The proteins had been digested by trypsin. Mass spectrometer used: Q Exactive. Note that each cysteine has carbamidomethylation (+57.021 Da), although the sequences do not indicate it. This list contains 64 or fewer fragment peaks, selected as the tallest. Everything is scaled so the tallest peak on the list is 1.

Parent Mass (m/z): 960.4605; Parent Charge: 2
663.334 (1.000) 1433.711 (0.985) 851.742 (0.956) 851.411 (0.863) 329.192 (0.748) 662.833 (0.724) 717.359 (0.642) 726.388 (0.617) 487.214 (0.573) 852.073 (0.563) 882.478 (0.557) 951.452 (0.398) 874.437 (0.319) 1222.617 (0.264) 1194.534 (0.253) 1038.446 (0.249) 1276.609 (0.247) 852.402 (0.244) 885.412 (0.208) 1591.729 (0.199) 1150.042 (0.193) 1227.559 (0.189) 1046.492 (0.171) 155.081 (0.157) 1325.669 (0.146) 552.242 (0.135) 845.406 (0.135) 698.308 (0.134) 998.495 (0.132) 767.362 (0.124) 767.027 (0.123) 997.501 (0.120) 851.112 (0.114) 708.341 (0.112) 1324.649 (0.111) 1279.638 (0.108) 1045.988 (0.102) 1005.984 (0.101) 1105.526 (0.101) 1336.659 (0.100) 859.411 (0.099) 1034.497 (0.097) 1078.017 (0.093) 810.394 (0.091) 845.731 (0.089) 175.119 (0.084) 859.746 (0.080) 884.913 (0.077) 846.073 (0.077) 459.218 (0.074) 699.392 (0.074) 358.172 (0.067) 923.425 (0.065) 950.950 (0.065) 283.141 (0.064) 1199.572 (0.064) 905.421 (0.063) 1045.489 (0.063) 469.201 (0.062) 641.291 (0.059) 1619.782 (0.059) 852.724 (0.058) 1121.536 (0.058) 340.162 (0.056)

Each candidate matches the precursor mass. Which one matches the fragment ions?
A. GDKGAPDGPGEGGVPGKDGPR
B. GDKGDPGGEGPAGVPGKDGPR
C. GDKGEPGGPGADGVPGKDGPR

Option C. Matched b and y ions per candidate: 15 for A, 11 for B and 21 for C.

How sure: 0.99
Ion assignments: 155.081 int. PG, 175.119 y1, 283.141 b3-H2O, 329.192 y3, 340.162 b4-H2O, 358.172 b4, 459.218 a5, 469.201 b5-H2O, 487.214 b5, 641.291 b7, 698.308 b8, 717.359 y16^2, 726.388 y7, 810.394 y18^2, 874.437 y19^2, 882.478 y9, 923.425 b11, 951.452 parent-H2O^2, 997.501 y10, 1038.446 b12, 1194.534 b14, 1222.617 y13, 1279.638 y14, 1336.659 y15, 1433.711 y16, 1591.729 b18, 1619.782 y18